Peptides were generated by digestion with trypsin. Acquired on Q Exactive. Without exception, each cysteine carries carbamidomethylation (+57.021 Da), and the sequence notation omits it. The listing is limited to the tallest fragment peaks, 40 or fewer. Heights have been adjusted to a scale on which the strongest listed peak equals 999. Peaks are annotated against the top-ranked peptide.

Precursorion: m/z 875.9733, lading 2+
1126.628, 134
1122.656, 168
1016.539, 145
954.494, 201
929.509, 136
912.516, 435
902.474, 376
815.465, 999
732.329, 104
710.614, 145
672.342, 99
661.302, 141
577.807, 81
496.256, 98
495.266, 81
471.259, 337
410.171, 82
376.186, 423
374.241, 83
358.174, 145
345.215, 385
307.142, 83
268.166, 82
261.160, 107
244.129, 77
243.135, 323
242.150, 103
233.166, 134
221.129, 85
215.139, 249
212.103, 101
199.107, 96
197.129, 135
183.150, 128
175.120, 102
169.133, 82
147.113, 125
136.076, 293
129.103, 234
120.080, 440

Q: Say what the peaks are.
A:
147.11  y1
345.22  y3
815.47  y7
929.51  y8
1016.54  y9
261.16  b2
376.19  b3
129.10  y1-H2O
358.17  b3-H2O
233.17  a2
199.11  internal PT
212.10  internal NP
410.17  internal FDF
471.26  internal PPYI
120.08  immonium F
136.08  immonium Y

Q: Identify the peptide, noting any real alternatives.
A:
1. IFDFIVSNPPYIPTK, confident, 99%

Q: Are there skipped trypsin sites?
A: Count: 0.

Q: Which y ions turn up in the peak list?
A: y1, y3, y7, y8 and y9.